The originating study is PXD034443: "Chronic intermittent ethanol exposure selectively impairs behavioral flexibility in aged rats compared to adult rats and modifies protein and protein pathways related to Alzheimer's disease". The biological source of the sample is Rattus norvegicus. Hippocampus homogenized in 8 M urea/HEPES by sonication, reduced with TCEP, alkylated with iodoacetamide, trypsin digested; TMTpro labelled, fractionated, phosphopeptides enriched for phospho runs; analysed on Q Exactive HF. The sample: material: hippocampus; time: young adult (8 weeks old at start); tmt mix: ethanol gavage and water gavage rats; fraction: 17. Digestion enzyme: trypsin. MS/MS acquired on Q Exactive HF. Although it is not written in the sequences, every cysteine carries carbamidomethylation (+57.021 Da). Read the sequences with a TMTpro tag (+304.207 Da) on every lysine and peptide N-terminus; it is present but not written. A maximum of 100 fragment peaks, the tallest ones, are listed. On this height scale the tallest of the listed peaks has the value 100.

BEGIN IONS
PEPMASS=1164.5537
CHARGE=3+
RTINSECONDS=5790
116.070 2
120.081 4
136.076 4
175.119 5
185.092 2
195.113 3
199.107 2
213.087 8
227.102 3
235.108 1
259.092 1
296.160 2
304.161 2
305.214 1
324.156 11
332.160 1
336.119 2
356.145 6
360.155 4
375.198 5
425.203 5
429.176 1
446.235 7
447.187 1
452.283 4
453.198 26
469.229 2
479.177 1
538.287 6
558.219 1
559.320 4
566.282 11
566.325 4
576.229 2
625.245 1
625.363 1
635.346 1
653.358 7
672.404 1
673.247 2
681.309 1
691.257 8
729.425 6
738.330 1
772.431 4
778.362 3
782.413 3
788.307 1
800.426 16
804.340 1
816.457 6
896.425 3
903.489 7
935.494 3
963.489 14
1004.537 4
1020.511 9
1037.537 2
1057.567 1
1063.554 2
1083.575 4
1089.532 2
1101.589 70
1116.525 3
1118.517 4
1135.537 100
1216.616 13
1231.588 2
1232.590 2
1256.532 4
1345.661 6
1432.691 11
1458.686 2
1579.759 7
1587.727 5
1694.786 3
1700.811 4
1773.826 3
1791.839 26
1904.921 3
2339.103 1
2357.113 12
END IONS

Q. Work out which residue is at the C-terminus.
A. Arginine (R)

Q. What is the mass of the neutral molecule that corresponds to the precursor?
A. In daltons, 3490.639, from (m/z − 1.00728) × 3.

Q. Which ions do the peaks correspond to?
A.
175.12 y1 +R
304.16 y2 +E
375.20 y3 +A
446.24 y4 +A
559.32 y5 +L
672.40 y6 +L
729.43 y7 +G
816.46 y8 +S
903.49 y9 +S
1004.54 y10 +T
1101.59 y11 +P
1216.62 y12 +D
1345.66 y13 +E
1432.69 y14 +S
1579.76 y15 +F
1694.79 y16 +D
1791.84 y17 +P
896.43 y17^2+
1904.92 y18 +L
2357.11 y22
452.28 b1 +F
566.33 b2 +N
653.36 b3 +S
800.43 b4 +F
963.49 b5 +Y
1020.51 b6 +G
1135.54 b7 +D
1232.59 b8 +P
1458.69 b10 +PE
1587.73 b11 +E
1700.81 b12 +L
1083.58 y11-H2O
1773.83 y17-H2O
2339.10 y22-H2O
635.35 b3-H2O
782.41 b4-H2O
1118.52 b7-NH3
625.36 a3
772.43 a4
935.49 a5
185.09 DP-CO internal
195.11 PP internal
199.11 PT internal
213.09 DP internal
227.10 PE internal
235.11 SF internal
259.09 EE internal
324.16 PPE internal
336.12 YGD internal
356.15 PEE internal
360.16 PDF internal
447.19 PDFS internal
453.20 PPEE internal
469.23 PEEL internal
479.18 DFSE internal
566.28 PPEEL internal
576.23 PDFSE internal
681.31 PEELPD internal
691.26 PDFSED internal
120.08 imm F
136.08 imm Y
305.21 intact tag

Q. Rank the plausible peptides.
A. FNSFYGDPPEELPDFSEDPTSSGLLAAER - almost certain, 99%

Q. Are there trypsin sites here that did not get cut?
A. Count: 0.

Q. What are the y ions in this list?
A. y1, y2, y3, y4, y5, y6, y7, y8, y9, y10, y11, y12, y13, y14, y15, y16, y17, y18 and y22.

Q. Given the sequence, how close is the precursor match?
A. Calc. m/z 1164.5532, error +0.4 ppm.

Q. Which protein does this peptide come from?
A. Peripheral plasma membrane protein CASK (Cask, Q62915), residues 317 to 345.